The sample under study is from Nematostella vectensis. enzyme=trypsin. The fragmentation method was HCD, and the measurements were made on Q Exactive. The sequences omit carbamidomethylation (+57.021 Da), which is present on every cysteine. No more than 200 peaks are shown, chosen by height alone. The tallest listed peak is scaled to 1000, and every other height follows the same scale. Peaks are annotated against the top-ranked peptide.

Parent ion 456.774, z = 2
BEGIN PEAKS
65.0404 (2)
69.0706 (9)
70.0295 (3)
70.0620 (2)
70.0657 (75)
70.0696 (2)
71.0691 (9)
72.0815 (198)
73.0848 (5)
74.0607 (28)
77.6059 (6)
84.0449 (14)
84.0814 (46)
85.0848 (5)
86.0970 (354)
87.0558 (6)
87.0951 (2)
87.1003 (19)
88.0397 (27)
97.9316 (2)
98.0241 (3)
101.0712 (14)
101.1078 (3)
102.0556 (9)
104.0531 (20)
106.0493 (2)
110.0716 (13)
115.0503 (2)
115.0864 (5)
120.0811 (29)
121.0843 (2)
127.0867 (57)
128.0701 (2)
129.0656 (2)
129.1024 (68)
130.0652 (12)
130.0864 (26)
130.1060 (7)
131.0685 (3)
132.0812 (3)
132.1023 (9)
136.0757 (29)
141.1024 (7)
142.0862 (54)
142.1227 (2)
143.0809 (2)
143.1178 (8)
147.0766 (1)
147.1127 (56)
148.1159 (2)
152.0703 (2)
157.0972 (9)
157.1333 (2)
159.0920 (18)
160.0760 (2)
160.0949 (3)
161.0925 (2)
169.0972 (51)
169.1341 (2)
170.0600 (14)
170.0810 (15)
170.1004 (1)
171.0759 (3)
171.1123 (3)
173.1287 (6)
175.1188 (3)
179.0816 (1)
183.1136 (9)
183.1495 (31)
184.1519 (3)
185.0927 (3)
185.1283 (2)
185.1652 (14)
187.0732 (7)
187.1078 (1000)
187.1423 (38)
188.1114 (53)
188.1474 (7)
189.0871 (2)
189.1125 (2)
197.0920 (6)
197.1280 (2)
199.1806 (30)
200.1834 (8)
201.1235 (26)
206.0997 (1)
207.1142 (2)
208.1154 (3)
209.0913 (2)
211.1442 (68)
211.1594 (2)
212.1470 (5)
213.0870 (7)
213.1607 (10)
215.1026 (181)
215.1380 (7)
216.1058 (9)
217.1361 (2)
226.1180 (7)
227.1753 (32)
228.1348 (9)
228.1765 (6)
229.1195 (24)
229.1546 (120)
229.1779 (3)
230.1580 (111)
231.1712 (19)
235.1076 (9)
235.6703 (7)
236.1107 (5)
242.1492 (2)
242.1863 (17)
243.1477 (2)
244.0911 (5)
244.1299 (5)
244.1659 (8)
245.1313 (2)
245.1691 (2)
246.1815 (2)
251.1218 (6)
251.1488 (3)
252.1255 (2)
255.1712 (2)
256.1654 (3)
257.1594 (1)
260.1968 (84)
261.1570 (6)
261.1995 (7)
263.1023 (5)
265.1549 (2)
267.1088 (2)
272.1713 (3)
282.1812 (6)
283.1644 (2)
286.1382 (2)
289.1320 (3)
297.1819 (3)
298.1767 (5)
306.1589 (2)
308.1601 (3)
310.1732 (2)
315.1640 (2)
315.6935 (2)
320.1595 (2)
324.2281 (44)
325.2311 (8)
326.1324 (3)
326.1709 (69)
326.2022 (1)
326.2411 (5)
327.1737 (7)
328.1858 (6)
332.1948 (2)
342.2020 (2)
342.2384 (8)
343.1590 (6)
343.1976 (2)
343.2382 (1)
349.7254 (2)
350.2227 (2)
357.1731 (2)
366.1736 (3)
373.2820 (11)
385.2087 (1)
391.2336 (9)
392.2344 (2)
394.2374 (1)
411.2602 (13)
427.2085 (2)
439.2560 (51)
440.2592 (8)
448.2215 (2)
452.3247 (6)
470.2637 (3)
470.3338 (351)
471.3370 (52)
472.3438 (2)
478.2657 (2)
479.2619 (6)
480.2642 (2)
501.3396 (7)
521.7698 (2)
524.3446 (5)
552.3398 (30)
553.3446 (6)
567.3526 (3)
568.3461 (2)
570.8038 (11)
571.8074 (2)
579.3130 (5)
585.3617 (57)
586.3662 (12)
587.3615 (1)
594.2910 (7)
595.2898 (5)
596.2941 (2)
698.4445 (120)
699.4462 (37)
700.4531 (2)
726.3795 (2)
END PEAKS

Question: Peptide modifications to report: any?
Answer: None.

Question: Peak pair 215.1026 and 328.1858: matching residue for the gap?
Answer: The residue mass of leucine or isoleucine (L/I) is 113.0841, which matches the gap of 113.0832.

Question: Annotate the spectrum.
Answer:
147.11	y_1
260.20	y_2
373.28	y_3
470.33	y_4
235.67	y_4++
585.36	y_5
698.44	y_6
349.73	y_6++
215.10	b_2
328.19	b_3
129.10	y_1-H2O
130.09	y_1-NH3
242.19	y_2-H2O
452.32	y_4-H2O
567.35	y_5-H2O
197.09	b_2-H2O
310.17	b_3-H2O
88.04	a_1
187.11	a_2
183.15	int PL-CO
185.09	int DP-CO
185.17	int VI-CO
199.18	int LL-CO
201.12	int ID-CO
211.14	int PL
213.09	int DP
213.16	int VI
227.18	int LL
229.12	int ID
324.23	int PLL
326.17	int IDP
439.26	int IDPL
70.07	imm. P
72.08	imm. V
84.08	imm. K-NH3
86.10	imm. L/I
101.11	imm. K
71.07	imm. P M+1
73.08	imm. V M+1
85.08	imm. K-NH3 M+1
87.10	imm. L/I M+1
130.11	y_1-H2O M+1
148.12	y_1 M+1
184.15	int PL-CO M+1
188.11	a_2 M+1
189.11	a_2 M+2
200.18	int LL-CO M+1
212.15	int PL M+1
216.11	b_2 M+1
228.18	int LL M+1
261.20	y_2 M+1
325.23	int PLL M+1
327.17	int IDP M+1
440.26	int IDPL M+1
471.34	y_4 M+1
472.34	y_4 M+2
586.37	y_5 M+1
699.45	y_6 M+1
700.45	y_6 M+2

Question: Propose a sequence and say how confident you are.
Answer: DVIDPLLK
Probability correct: 99%

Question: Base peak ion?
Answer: The ion at m/z 187.1078 is a_2, corresponding to the first 2 residues (DV), charge 1+, minus CO.

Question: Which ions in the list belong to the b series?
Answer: b2 and b3.

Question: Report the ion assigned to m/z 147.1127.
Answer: What appears at m/z 147.1127 is y_1, namely the last residue (K), charge 1+.

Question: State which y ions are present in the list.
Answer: y1, y2, y3, y4, y5 and y6.